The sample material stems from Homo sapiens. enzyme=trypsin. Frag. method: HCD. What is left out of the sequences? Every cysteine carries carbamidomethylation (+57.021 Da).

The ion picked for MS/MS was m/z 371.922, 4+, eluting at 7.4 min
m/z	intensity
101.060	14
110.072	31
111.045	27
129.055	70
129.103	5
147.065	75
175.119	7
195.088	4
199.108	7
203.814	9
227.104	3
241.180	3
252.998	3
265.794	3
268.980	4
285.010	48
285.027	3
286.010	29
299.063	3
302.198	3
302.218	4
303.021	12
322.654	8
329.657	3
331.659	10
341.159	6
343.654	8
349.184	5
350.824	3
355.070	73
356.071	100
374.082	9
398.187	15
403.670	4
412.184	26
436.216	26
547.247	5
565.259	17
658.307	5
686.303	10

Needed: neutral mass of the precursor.
The m/z less the proton mass (1.00728), all multiplied by 4, is 1483.659 Da.

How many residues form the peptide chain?
Its length is 13 residues.

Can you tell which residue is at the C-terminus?
The residue is arginine (R).

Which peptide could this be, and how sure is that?
HGDGYRHPESSSR (99%)

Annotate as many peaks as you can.
110.072  H immonium
436.216  y4
412.184  b7²⁺
565.259  y5
331.659  y6²⁺
686.303  b6
322.654  y6-H2O²⁺
343.654  b6²⁺
175.119  y1
658.307  a6
349.184  y3
547.247  y5-H2O
195.088  b2
403.670  b7-NH3²⁺

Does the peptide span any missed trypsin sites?
1 left uncut: after R6.

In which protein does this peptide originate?
ATP-dependent RNA helicase DDX42 (DDX42, Q86XP3), residues 840 to 852.

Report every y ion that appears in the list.
y1, y3, y4, y5 and y6.